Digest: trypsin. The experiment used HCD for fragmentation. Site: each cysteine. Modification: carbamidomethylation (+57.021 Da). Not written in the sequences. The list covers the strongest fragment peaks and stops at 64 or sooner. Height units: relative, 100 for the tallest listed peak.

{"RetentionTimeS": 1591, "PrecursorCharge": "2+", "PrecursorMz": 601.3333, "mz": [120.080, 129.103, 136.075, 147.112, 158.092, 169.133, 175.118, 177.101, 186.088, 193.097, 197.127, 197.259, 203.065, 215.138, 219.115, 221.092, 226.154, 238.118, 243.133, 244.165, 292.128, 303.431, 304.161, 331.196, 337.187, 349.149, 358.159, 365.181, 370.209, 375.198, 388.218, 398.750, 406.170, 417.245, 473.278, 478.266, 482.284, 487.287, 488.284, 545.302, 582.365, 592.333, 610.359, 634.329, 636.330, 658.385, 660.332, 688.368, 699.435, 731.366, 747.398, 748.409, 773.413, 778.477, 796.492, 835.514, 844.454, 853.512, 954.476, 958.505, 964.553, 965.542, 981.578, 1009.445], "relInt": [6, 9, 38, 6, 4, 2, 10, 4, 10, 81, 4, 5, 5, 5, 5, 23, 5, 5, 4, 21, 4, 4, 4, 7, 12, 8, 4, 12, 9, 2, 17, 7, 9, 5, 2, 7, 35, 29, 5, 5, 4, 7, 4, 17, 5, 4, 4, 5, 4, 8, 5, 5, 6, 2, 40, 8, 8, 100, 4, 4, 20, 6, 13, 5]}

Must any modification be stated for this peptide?
Modifications to report: none.

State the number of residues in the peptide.
The peptide is 12 residues long.

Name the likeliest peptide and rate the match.
GYQGPVIVGSPK
Chance of being right: 99%

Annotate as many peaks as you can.
y1-H2O (129.103); Y immonium (136.075); y1 (147.112); internal QG-CO (158.092); internal PV-CO (169.133); internal QG (186.088); a2 (193.097); internal PV (197.127); b2 (221.092); y2-H2O (226.154); y2 (244.165); internal YQ (292.128); y3 (331.196); b3 (349.149); y4-H2O (370.209); y4 (388.218); y8++ (398.750); b4 (406.170); y10-H2O++ (482.284); y5 (487.287); y6-H2O (582.365); precursor-H2O++ (592.333); y7 (699.435); y8-H2O (778.477); y8 (796.492); y9 (853.512); b10 (958.505); y10-NH3 (964.553); y10 (981.578)

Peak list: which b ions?
b2, b3, b4 and b10.

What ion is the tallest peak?
m/z 853.512 is due to y9, that is, the last 9 residues (GPVIVGSPK), charge 1+.

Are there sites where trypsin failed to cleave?
Missed cleavages: none.